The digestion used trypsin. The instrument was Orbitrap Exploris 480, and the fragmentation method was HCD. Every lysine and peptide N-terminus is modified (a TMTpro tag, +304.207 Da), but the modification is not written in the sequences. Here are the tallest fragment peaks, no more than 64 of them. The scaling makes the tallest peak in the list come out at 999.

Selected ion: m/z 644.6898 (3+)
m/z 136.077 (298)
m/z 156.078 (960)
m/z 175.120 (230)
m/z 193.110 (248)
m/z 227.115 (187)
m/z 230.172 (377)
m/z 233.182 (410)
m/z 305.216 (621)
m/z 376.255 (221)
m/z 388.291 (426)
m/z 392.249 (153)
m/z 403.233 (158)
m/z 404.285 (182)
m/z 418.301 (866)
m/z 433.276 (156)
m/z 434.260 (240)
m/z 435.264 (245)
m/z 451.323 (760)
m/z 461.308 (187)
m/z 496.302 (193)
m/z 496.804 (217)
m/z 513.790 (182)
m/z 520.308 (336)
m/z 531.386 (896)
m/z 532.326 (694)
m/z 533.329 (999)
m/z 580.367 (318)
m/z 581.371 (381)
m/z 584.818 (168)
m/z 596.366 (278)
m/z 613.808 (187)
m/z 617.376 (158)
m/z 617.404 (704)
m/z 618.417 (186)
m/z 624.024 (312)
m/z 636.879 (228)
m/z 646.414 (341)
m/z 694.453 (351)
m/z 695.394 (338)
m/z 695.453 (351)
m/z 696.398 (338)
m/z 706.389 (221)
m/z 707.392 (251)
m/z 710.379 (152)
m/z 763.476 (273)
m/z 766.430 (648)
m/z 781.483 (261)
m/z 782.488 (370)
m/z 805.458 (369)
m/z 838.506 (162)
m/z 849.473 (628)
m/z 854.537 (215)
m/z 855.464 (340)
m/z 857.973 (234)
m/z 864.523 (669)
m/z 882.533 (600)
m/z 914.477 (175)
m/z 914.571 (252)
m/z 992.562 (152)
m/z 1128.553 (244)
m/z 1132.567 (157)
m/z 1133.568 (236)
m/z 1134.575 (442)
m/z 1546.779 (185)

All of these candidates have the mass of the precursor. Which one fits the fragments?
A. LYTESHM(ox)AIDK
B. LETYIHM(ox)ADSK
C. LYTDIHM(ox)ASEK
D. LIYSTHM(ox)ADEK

D fits best.

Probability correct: 0.99
Annotated peaks: {"136.077": "Y immonium", "305.216": "cleaved tag", "418.301": "b1", "451.323": "y1", "531.386": "b2", "580.367": "y2", "694.453": "b3", "695.394": "y3", "763.476": "b4-H2O", "766.430": "y4", "781.483": "b4", "849.473": "y5-CH4SO", "854.537": "a5", "864.523": "b5-H2O", "882.533": "b5", "1133.568": "y7-H2O"}